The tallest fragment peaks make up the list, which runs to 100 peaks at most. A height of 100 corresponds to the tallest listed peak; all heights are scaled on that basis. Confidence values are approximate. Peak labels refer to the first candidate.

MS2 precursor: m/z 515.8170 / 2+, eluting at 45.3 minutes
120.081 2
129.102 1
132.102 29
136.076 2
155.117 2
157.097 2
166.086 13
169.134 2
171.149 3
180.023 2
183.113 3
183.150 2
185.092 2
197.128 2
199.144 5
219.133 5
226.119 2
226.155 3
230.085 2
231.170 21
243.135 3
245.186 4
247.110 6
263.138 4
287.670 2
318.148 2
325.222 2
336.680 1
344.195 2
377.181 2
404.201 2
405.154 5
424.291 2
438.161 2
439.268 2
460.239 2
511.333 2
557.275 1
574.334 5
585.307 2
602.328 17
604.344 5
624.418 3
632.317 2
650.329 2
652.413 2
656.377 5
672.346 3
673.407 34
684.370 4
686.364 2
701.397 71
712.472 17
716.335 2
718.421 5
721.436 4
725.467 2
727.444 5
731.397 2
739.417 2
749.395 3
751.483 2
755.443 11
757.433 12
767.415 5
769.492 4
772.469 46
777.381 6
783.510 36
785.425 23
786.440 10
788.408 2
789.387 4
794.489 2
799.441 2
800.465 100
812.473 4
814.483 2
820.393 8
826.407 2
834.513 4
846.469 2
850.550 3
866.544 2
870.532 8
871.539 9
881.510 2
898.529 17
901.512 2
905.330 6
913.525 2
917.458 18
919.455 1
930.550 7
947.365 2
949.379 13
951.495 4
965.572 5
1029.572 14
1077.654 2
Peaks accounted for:
132.10: y1
231.17: y2
834.51: y7
197.13: b2
325.22: b3
439.27: b4
602.33: b5
701.40: b6
800.47: b7
585.31: b5-NH3
684.37: b6-NH3
169.13: a2
574.33: a5
673.41: a6
772.47: a7
377.18: internal NYV
136.08: imm(Y)
Peptide: VPKNYVVVL
Conf.: almost certain
Molecular formula: C50H83N11O12
Theoretical neutral mass: 1029.6223 Da
Bond coverage: 7 of 8
Source protein: Cytoplasmic protein NCK2 (NCK2, O43639)
Residues: 247-255
Observed mass: 1029.619 Da
Probable second peptide in the scan: VM(+15.99)APRTLLL [z=2] - y2 245.19, b2 247.11, b3 318.15, b6 672.35, y6 712.47, y7 783.51

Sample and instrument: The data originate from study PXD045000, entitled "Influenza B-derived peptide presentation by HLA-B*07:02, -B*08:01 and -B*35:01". The sample material stems from Homo sapiens. Recorded for this sample: strain: C1R.B*07:02; material: B-lymphoblastoid cells; genotype: transfected with HLA-B*07:02; treatment: uninfected; extract: HLA class I peptides immunopurified with W6/32 antibody; fraction: pool 2. The spectra come from peptides that were not subjected to protease digestion. Instrument for these spectra: Q Exactive.